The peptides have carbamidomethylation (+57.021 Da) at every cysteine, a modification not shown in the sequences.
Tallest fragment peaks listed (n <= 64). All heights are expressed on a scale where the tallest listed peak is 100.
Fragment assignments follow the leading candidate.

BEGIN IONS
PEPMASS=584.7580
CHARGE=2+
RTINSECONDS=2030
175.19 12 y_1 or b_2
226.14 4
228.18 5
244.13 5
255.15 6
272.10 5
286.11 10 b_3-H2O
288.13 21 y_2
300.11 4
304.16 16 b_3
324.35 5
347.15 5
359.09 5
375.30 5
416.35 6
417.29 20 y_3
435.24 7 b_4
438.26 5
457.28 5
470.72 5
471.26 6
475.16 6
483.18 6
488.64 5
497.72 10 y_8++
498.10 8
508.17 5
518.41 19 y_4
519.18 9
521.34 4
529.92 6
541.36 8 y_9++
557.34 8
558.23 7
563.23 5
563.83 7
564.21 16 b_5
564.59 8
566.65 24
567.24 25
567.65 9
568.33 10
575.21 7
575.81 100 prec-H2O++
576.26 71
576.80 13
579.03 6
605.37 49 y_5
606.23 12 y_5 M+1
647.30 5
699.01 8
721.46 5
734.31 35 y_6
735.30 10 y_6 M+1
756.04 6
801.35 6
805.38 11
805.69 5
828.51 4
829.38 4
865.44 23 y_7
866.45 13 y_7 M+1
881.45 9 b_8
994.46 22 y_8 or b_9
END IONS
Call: SSEMESTEIR, 0.99
Chemical formula: C45H77N13O21S; Precursor error: -5.4 ppm; Bonds covered: 8 of 9; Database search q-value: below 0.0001; Protein: CBM20 domain-containing protein (AB1Y20_023261, A0AB34JE74); Organism: Prymnesium parvum

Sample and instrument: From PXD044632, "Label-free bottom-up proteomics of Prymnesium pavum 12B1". The sample originates from Prymnesium parvum. Protease: trypsin. Fragmentation by CID; spectra measured on Orbitrap Fusion. Fragment masses are of low resolution, good to about 0.5 m/z.